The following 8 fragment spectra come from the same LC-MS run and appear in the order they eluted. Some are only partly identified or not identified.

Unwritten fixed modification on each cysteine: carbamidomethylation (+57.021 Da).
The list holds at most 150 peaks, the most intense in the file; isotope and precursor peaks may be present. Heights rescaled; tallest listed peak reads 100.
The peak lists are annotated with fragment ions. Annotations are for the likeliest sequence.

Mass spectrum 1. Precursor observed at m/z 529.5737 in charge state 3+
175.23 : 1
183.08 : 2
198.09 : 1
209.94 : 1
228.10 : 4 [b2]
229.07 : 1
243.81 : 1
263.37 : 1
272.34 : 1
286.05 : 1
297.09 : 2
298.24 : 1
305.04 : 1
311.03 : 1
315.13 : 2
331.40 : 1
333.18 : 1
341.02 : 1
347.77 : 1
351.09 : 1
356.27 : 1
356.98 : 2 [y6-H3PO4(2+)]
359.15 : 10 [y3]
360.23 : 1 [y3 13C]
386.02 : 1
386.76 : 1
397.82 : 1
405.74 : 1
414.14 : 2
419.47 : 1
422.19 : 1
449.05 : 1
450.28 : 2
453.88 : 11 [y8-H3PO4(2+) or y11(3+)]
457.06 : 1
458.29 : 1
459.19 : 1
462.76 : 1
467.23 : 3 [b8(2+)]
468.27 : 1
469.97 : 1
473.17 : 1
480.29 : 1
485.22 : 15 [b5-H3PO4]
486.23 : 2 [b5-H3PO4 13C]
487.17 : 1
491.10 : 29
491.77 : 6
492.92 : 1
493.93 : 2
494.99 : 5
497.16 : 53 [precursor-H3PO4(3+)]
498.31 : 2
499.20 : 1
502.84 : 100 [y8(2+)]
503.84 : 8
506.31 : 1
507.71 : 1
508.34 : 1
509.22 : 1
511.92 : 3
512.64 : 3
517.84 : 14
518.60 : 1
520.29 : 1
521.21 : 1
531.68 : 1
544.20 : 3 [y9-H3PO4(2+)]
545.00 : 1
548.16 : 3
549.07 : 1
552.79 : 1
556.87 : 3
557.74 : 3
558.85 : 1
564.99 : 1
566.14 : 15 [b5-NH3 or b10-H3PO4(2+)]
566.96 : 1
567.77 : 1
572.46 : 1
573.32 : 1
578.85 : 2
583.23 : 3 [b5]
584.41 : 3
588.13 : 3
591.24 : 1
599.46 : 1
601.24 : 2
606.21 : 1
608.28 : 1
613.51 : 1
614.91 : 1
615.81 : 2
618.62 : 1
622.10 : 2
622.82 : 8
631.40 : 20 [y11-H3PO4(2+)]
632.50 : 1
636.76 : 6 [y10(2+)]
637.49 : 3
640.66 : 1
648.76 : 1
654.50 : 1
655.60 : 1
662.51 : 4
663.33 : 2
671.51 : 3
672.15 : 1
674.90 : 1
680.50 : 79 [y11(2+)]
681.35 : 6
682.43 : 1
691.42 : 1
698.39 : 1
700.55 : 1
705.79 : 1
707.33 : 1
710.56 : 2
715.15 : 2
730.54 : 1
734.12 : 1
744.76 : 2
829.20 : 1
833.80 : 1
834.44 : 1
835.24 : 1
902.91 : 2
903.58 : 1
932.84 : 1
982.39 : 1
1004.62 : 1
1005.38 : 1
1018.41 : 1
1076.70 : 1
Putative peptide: VKSST(+79.97)PPRQS(+79.97)PSR (0.55) or VKSS(+79.97)TPPRQS(+79.97)PSR (0.35)
Taxon: Mus musculus

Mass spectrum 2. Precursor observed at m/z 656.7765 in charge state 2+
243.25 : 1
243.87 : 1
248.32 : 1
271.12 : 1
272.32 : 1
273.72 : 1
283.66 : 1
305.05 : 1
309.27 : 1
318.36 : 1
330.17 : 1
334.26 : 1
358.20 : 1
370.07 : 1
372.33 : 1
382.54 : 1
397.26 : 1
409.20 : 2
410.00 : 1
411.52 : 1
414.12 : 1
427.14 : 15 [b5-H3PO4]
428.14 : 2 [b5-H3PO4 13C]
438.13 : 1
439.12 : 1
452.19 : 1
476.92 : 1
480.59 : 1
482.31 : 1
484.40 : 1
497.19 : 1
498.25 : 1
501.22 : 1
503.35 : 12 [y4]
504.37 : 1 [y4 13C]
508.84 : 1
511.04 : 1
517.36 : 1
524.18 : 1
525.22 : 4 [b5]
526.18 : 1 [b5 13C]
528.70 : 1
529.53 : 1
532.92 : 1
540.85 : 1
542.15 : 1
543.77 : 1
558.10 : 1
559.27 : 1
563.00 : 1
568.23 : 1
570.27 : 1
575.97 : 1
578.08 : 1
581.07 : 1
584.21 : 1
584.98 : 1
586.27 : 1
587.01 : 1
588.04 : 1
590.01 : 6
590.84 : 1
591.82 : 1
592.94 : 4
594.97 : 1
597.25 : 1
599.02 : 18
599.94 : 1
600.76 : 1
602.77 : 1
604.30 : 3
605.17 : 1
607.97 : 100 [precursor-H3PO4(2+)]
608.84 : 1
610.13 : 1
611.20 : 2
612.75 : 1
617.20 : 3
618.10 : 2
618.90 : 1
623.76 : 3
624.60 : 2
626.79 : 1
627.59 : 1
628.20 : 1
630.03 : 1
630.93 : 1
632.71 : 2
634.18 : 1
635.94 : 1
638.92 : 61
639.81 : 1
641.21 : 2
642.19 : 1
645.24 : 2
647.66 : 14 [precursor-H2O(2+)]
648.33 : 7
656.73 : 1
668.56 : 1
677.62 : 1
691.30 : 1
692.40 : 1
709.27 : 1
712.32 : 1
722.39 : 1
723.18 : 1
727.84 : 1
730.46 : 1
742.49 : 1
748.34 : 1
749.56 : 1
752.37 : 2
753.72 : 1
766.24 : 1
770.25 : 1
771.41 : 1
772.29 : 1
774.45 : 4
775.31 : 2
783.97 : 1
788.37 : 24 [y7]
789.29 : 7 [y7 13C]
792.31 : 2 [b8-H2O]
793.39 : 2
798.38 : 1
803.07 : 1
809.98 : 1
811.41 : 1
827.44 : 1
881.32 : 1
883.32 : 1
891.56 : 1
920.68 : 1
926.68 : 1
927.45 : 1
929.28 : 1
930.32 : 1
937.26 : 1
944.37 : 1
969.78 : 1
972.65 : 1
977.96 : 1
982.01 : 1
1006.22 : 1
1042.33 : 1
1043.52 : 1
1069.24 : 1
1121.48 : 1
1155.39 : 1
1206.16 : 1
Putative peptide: GGRSS(+79.97)PSTPACR (0.80) or GGRS(+79.97)SPSTPACR (0.05)
Taxon: Mus musculus

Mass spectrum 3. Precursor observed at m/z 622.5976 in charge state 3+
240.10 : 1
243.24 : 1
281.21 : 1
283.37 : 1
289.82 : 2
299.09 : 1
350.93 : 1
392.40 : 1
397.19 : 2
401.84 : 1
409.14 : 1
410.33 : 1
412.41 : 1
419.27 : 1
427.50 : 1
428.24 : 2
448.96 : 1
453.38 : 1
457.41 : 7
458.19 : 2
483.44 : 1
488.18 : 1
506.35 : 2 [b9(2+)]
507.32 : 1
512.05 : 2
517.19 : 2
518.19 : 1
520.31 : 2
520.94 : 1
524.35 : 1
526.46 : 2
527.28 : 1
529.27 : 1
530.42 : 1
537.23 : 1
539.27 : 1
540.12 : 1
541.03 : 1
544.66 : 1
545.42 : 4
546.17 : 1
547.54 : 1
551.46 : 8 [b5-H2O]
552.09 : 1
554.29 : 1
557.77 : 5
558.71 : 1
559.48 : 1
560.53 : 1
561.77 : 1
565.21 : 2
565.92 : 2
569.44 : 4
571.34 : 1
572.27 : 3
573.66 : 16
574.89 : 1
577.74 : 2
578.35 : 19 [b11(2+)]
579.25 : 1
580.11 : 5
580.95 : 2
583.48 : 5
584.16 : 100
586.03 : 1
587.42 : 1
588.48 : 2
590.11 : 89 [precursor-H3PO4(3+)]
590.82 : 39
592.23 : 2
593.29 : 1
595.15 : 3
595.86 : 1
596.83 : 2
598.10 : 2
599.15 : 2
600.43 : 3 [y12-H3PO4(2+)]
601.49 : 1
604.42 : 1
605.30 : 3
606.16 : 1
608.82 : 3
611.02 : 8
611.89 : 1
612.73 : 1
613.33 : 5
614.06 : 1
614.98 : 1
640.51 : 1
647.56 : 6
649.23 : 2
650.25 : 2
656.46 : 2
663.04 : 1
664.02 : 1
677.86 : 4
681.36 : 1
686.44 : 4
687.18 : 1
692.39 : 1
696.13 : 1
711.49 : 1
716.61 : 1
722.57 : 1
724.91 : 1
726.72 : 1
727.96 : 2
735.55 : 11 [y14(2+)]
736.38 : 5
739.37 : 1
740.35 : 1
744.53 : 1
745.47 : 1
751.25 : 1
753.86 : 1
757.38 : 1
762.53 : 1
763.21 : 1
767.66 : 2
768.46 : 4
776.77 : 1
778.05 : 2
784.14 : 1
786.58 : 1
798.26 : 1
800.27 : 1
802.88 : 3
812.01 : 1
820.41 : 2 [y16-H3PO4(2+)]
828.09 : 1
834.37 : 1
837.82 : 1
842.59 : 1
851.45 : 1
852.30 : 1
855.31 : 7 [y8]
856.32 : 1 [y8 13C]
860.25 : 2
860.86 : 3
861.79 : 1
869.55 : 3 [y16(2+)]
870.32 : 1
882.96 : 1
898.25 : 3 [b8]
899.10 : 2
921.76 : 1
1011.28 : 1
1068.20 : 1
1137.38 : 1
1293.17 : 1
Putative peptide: KS(+79.97)TGDSQNLGSSS(+79.97)PGRK (0.70) or KS(+79.97)TGDSQNLGSS(+79.97)SPGRK (0.15) or KST(+79.97)GDSQNLGSSS(+79.97)PGRK (0.10)
Taxon: Mus musculus

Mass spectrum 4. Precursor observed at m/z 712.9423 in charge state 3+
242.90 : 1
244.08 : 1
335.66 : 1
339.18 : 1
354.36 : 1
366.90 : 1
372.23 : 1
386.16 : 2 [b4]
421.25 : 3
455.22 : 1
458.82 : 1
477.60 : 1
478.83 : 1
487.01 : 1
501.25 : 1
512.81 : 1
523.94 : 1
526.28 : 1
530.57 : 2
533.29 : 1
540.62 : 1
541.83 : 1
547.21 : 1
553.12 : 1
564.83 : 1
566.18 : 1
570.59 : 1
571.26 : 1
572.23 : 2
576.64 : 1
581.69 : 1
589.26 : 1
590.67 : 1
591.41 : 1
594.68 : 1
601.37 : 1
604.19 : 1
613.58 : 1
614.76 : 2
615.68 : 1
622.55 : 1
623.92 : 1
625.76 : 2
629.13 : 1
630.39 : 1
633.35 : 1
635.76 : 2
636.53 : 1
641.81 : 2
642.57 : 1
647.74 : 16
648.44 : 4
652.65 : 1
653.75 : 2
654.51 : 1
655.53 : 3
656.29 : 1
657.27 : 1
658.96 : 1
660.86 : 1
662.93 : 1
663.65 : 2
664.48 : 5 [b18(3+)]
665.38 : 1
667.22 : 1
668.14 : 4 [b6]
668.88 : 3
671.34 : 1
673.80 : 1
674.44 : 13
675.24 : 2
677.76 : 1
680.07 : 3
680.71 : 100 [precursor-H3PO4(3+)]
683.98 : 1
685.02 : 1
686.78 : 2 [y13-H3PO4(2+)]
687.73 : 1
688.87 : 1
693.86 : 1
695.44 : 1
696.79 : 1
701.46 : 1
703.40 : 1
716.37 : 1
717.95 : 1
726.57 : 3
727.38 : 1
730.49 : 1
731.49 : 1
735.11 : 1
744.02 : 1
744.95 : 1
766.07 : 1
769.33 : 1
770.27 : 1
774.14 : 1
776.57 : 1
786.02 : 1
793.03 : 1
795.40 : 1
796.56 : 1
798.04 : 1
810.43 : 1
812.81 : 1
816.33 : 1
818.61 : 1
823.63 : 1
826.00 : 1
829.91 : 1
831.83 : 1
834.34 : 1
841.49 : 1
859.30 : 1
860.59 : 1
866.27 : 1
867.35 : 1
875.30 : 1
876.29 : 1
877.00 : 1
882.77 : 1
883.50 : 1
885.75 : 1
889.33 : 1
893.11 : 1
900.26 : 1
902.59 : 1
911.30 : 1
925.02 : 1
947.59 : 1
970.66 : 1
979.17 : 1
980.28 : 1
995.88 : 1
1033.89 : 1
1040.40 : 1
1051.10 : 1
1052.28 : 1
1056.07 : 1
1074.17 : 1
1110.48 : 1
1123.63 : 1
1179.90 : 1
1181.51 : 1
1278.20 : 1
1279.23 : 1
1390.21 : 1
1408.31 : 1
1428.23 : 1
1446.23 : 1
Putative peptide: GGRDS(+79.97)DQDS(+79.97)AEEGTAEKPK (0.55) or GGRDS(+79.97)DQDSAEEGT(+79.97)AEKPK (0.15) or GGRDSDQDS(+79.97)AEEGT(+79.97)AEKPK (0.15)
Taxon: Mus musculus

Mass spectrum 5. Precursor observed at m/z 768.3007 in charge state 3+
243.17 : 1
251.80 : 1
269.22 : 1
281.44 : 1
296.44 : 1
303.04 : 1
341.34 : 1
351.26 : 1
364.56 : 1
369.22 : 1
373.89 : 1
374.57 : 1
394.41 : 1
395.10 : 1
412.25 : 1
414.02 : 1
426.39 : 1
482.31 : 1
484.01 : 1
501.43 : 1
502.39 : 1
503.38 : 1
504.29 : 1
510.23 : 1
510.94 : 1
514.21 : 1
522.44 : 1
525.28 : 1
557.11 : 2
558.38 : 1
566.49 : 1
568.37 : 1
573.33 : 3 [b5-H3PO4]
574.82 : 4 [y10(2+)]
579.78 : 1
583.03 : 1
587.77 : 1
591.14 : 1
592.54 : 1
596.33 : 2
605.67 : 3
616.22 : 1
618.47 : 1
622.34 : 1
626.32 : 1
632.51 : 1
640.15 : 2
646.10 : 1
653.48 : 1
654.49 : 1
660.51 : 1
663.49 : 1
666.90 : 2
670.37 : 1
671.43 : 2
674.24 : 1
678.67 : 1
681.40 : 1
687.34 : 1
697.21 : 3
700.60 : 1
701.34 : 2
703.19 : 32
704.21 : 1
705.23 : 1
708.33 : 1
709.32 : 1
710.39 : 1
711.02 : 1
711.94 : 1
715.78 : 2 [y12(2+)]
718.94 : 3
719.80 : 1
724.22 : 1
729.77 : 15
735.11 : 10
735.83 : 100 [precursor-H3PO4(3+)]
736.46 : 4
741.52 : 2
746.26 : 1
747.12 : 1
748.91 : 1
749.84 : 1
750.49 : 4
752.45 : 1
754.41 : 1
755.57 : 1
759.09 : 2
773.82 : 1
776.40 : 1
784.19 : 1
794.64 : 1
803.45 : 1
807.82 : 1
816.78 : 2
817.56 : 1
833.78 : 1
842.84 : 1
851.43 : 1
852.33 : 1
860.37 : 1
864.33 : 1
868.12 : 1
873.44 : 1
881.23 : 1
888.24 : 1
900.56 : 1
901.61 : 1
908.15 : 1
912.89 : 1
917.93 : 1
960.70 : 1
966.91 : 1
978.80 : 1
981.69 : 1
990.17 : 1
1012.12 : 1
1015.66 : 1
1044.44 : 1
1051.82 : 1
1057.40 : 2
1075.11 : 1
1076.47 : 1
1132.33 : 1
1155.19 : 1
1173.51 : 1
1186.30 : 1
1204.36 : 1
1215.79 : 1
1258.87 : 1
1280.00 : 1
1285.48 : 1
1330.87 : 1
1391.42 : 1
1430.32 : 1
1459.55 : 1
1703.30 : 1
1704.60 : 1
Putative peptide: ARIYS(+79.97)SDS(+79.97)DEGSEEDKAQR (0.45) or ARIYS(+79.97)SDSDEGS(+79.97)EEDKAQR (0.15) or ARIYSS(+79.97)DS(+79.97)DEGSEEDKAQR (0.10) or ARIY(+79.97)SSDS(+79.97)DEGSEEDKAQR (0.10) or anything else (0.20)

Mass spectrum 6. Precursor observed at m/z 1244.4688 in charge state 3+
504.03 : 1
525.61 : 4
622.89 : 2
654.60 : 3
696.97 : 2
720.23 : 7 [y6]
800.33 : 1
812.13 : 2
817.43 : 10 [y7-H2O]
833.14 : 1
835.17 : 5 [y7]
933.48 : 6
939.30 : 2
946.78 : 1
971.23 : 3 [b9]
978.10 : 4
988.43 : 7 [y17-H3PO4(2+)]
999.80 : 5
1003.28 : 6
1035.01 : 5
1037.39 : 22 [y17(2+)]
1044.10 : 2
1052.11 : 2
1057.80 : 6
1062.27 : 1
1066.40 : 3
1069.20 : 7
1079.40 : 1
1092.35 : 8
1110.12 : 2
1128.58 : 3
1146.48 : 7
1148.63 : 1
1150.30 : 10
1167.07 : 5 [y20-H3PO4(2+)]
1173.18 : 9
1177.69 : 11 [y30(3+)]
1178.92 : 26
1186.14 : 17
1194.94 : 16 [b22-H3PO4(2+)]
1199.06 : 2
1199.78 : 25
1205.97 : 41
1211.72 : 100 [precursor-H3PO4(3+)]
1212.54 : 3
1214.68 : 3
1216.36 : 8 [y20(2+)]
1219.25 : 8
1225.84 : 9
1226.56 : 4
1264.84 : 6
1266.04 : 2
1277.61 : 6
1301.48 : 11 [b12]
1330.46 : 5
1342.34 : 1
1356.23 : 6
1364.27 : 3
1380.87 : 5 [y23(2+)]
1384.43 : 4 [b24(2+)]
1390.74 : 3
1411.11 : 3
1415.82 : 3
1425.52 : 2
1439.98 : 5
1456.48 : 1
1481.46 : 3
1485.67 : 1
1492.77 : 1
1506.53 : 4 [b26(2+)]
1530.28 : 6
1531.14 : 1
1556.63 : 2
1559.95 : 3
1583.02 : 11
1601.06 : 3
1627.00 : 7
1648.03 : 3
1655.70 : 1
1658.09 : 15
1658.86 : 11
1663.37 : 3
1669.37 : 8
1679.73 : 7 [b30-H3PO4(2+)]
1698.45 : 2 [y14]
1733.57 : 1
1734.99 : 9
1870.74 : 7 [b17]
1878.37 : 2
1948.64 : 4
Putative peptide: TVSTQHSTESQDNDQPDYDS(+79.97)VAS(+79.97)DEDTDVETR (0.85) or TVSTQHSTESQDNDQPDY(+79.97)DSVAS(+79.97)DEDTDVETR (0.05) or TVSTQHSTESQDNDQPDY(+79.97)DS(+79.97)VASDEDTDVETR (0.05)
Formula: C141H217N41O74P2 | Theoretical neutral mass: 3730.3953 Da | Taxon: Mus musculus

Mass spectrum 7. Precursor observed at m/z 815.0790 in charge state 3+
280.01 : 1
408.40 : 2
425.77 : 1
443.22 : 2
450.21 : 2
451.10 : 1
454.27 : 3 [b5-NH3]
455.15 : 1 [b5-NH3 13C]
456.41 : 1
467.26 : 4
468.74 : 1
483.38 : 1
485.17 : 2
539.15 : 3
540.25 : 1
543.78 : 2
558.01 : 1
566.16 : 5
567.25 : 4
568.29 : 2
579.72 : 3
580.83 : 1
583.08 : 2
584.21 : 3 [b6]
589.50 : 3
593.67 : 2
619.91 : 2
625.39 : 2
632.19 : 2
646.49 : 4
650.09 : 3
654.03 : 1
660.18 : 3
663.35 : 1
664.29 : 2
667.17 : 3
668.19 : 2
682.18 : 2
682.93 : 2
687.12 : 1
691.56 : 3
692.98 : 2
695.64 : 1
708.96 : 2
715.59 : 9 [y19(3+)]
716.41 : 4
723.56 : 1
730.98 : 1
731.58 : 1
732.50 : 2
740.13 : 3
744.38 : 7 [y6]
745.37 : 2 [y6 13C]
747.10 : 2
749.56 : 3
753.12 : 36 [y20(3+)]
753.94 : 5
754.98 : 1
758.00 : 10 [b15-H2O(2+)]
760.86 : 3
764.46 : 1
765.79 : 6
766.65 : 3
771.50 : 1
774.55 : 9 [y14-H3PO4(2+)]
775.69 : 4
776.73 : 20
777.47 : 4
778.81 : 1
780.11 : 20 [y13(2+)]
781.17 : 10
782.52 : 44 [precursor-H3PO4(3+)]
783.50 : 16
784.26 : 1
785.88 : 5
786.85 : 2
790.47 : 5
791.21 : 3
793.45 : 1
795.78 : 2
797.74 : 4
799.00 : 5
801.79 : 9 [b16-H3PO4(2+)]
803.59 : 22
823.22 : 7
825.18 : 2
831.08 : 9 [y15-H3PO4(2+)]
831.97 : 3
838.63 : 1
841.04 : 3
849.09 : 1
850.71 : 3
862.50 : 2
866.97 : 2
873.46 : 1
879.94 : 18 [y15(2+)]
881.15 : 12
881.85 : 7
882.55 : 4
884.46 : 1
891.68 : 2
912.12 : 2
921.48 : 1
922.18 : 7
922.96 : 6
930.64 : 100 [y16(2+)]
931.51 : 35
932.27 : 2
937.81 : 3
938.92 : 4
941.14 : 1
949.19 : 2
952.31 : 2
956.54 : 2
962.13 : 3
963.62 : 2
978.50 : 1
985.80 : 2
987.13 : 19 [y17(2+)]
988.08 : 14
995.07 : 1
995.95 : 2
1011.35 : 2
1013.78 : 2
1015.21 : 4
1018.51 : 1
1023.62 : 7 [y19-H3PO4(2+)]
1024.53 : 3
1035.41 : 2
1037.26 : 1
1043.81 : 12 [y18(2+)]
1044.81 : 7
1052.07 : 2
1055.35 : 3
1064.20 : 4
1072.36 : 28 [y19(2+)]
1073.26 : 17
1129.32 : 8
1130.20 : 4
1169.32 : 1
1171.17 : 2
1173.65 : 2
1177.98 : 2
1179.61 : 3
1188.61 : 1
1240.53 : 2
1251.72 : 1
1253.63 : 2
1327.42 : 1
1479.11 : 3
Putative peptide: VSIGNITLSPAVSRHS(+79.97)PVQMNR (0.75) or VSIGNITLSPAVS(+79.97)RHSPVQMNR (0.15) or VSIGNITLS(+79.97)PAVSRHSPVQMNR (0.05)
Taxon: Mus musculus

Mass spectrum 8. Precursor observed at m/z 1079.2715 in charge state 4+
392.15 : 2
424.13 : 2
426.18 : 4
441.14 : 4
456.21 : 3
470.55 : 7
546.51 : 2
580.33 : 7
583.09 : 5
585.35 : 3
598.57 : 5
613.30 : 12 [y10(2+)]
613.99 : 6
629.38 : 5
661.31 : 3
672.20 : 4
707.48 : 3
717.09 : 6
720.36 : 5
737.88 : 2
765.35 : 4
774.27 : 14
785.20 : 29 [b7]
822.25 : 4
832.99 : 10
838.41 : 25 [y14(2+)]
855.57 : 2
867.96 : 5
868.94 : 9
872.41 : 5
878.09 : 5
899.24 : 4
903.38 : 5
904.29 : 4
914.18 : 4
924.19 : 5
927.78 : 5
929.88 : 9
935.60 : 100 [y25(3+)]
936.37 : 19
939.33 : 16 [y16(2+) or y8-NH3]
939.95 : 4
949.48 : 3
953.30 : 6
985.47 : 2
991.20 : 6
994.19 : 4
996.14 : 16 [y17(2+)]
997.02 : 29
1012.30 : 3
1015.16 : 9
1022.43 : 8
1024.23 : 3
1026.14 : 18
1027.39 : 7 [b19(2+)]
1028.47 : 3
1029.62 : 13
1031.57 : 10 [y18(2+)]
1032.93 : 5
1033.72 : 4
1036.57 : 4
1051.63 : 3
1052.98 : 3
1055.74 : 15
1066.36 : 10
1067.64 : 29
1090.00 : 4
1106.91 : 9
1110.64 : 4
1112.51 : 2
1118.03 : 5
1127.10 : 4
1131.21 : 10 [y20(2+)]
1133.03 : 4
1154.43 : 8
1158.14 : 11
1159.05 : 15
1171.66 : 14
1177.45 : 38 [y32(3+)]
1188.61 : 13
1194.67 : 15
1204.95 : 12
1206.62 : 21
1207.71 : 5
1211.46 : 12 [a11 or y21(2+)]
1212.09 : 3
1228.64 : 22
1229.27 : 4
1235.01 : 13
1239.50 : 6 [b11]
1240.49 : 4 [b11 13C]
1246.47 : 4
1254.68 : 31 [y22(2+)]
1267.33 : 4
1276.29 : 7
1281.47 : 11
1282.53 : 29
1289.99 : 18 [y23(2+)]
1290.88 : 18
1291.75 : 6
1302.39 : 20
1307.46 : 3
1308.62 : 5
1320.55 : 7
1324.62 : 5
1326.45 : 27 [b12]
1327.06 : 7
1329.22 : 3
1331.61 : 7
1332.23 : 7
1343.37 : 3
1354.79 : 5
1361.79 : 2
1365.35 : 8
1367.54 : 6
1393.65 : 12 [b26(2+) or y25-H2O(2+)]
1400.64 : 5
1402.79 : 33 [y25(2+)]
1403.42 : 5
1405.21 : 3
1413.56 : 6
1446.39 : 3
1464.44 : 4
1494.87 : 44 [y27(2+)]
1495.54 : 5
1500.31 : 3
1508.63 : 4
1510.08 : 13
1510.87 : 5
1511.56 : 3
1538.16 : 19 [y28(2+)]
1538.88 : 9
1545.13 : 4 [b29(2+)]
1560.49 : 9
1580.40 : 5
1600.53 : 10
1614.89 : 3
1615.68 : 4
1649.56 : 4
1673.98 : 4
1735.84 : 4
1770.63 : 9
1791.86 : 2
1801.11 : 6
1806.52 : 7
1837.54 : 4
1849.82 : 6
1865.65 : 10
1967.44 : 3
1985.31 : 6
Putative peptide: LKDLPMSPDLESPSPQASCQAAISDFSTDRIDFFSALEK (0.99)
Formula: C188H293N47O65S2 | Theoretical neutral mass: 4313.0508 Da | Taxon: Mus musculus

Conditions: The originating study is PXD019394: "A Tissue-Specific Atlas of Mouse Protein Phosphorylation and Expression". The sample comes from Mus musculus. Conditions of this sample: run type: fraction series; material: testis; extract: phosphopeptides, SCX-IMAC enrichment; fraction: 11. Proteins were digested with trypsin. Instrument: LTQ Orbitrap, CID. The fragment scans are low resolution (about ±0.5 m/z).